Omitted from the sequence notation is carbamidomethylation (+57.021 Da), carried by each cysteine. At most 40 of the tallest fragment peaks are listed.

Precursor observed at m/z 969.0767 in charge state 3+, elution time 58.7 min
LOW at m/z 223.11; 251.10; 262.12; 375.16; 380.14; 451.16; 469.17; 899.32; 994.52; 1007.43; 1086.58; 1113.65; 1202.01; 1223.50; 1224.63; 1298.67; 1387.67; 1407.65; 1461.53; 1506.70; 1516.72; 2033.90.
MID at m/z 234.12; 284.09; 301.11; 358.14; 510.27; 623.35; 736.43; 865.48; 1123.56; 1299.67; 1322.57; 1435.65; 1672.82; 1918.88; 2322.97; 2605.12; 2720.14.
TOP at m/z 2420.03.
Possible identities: {"GQDGQPCEDMDREYTEEELISFTR": "99%"}
Molecular formula: C119H181N33O48S2; Explained intensity: 71%; Bond coverage: 16 of 23; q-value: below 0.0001; From protein: Collagen IV NC1 domain-containing protein (A0A5K4EZW0); Protein positions: 248-271; Organism: Schistosoma mansoni; Observed mass: 2904.208 Da; Order not fixed by the main ion series: G1-Q2, C7-E8, M10-D11, Y14-T15, S21-R24
Assigned peaks: 284.09: b(3)-NH3 | 301.11: b(3) | 358.14: b(4) | 469.17: b(5)-NH3 | 510.27: y(4) | 623.35: y(5) | 736.43: y(6) | 865.48: y(7) | 994.52: y(8) | 1123.56: y(9) | 1202.01: y(19)-NH3++ | 1387.67: y(11) | 1516.72: y(12) | 1672.82: y(13) | 1918.88: y(15) | 2033.90: y(16) | 2322.97: y(18) | 2420.03: y(19) | 2605.12: y(21) | 2720.14: y(22)

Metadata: Species: Schistosoma mansoni. For digestion, trypsin was used.